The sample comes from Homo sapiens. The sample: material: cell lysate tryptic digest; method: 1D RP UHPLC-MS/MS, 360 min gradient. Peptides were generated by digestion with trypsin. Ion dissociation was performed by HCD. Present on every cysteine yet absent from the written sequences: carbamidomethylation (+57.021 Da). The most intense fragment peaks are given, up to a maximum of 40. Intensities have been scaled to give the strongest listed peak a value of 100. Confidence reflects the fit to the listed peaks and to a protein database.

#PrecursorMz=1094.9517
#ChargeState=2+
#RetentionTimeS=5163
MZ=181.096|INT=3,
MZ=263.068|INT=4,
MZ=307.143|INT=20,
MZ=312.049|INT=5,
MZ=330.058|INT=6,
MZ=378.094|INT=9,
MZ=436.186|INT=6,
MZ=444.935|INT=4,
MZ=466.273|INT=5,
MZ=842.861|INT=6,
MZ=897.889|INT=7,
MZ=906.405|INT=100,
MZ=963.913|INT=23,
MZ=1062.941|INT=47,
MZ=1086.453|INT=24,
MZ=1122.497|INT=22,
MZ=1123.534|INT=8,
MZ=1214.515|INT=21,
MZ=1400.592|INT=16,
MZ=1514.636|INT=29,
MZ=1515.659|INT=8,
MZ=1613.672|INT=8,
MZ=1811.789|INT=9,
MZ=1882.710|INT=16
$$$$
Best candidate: M[+15.9949]DDPTVNWSNERYEECK [0.99]
Modifications: oxidation on M1 | Molecular formula: C90H133N25O35S2 | Theoretical neutral mass: 2187.8837 Da | Precursor error: +2.3 ppm | Intensity explained: 79% | Precursor neutral mass: 2187.889 Da | Order not fixed by the main ion series: M1-D2, P4-T5, S9-E14, C16-K17
Interpreted peaks:
307.143 → y2
436.186 → y3
1214.515 → y9
1400.592 → y10
1514.636 → y11
1613.672 → y12
1811.789 → y14
906.405 → y14 2+
963.913 → y15 2+
263.068 → b2
378.094 → b3
897.889 → y14-NH3 2+
1062.941 → precursor-CH4SO 2+
1086.453 → precursor-NH3 2+